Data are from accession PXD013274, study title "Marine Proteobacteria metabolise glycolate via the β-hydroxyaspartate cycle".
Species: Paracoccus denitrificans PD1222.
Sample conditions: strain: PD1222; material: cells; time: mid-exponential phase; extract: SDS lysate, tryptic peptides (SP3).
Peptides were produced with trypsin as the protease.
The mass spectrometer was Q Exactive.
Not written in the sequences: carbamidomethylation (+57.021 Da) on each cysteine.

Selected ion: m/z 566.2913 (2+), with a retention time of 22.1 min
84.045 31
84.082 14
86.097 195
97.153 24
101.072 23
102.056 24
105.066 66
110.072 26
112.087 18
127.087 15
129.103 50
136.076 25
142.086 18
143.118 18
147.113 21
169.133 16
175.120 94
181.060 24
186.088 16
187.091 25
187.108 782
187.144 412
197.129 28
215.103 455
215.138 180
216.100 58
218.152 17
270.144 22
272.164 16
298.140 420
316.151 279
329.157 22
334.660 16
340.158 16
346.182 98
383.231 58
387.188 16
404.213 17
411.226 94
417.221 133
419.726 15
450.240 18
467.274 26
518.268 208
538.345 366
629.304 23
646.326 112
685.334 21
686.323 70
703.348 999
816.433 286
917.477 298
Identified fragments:
84.045 → imm(Q-17)
86.097 → imm(L/I)
101.072 → imm(Q)
112.087 → imm(R-17)
175.120 → y1
186.088 → int(GQ)
187.108 → a2
187.144 → int(TL-28)
197.129 → int(TL-18)
215.103 → b2
215.138 → int(TL)
298.140 → b3-18
316.151 → b3
329.157 → y3-17
346.182 → y3
411.226 → b4-18
417.221 → y4
450.240 → y9-18(2+)
518.268 → y5
629.304 → y6-17
646.326 → y6
685.334 → y7-18
686.323 → y7-17
703.348 → y7
816.433 → y8
917.477 → y9
Proposed sequence: DVTLGQTAGNR (high)
Elemental formula: C45H78N16O18
Monoisotopic mass: 1130.5680 Da
Mass error: +0.0 ppm
Share of listed intensity explained: 84%
Bonds covered: 8 of 10
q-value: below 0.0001
Organism: Paracoccus denitrificans
Residues whose order the peaks leave open: D1-V2, G9-N10